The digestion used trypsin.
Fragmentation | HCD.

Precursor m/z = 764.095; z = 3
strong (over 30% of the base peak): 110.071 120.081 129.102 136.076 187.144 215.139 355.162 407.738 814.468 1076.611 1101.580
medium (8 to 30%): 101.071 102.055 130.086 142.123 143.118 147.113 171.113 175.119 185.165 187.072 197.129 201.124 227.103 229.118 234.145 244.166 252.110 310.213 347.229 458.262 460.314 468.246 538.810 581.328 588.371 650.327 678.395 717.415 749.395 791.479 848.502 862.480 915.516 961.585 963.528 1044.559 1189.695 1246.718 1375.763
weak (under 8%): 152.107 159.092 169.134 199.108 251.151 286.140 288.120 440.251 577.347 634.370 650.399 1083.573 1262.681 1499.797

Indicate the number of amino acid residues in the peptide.
Residue count: 21.

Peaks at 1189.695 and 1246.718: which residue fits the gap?
The gap equals 57.023 and corresponds to glycine (G), which has a residue mass of 57.021.

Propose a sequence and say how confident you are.
LTLVNHLGIDLGETPEQILSK
Posterior probability: 99%
Other possibilities: nothing close

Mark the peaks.
101.071 is immonium Q, 102.055 is immonium E, 110.071 is immonium H, 129.102 is y1-H2O, 130.086 is y1-NH3, 143.118 is internal LG-CO, 147.113 is y1, 171.113 is internal LG, 187.072 is internal GE, 187.144 is a2, 197.129 is b2-H2O, 199.108 is internal TP, 201.124 is internal LS, 215.139 is b2, 227.103 is internal PE, 229.118 is internal ID, 234.145 is y2, 251.151 is internal HL, 252.110 is internal NH, 286.140 is internal GID, 288.120 is internal GET, 310.213 is b3-H2O, 347.229 is y3, 355.162 is internal PEQ, 407.738 is y7(2+), 458.262 is y8(2+), 460.314 is y4, 468.246 is internal PEQI, 538.810 is b10(2+), 581.328 is internal PEQIL, 588.371 is y5, 650.399 is a6, 678.395 is b6, 717.415 is y6, 791.479 is b7, 814.468 is y7, 848.502 is b8, 915.516 is y8, 961.585 is b9, 963.528 is b18-H2O(2+), 1044.559 is y9, 1076.611 is b10, 1083.573 is y10-H2O, 1101.580 is y10, 1189.695 is b11, 1246.718 is b12, 1375.763 is b13, 1499.797 is y14